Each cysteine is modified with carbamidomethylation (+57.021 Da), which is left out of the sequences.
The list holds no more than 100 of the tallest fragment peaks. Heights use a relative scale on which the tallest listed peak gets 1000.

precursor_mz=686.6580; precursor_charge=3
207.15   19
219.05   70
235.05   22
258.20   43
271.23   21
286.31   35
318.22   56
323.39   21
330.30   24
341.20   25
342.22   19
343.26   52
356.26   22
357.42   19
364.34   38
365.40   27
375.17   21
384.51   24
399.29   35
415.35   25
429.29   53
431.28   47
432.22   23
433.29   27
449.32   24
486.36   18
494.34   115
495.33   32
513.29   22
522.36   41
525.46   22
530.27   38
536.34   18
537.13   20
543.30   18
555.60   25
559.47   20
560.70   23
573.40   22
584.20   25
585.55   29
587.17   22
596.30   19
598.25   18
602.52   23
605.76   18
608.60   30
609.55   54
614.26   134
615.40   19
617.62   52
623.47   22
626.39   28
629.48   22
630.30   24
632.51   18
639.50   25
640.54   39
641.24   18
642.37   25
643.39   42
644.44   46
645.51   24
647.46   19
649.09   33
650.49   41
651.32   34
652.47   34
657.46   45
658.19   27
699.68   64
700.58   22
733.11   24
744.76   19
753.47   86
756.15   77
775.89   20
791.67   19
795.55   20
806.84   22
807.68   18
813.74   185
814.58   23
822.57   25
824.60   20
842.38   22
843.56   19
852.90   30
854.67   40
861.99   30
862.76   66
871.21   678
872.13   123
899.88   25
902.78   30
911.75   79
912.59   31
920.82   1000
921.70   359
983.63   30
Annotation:
  219.05 b2
  318.22 b3
  433.29 b4
  494.34 y4
  495.33 y4 iso1
  614.26 y16 3+
  753.47 y7
  813.74 y14 2+
  871.21 y15 2+
  920.82 y16 2+
  983.63 y9
Plausible peptides:
- SMVDDIYNHETASTPHIK	99%
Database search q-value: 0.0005; Protein match: Uncharacterized protein YGR237C (YGR237C, P50089); Organism: Saccharomyces cerevisiae; Order not fixed by the main ion series: S1-M2, D5-H9, E10-T11, A12-T14, P15-K18

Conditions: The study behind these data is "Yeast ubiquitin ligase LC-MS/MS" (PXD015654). The biological source of the sample is Saccharomyces cerevisiae. The study screens for substrates of the yeast ubiquitin ligase Hrt3 (F-box subunit of the SCF complex) by combining SILAC quantitative proteomics with Hrt3 overexpression and knockout. Light- and heavy-labelled cultures are mixed, and ubiquitin conjugates or total lysates are separated by SDS-PAGE into gel slices for LC-MS/MS. Experimental condition: material: cells; medium: synthetic complete medium (SILAC light/heavy); time: early logarithmic phase. Proteolysis was carried out with trypsin. Measured on LTQ Orbitrap Velos (CID). Expect fragment mass errors of up to 0.5 m/z.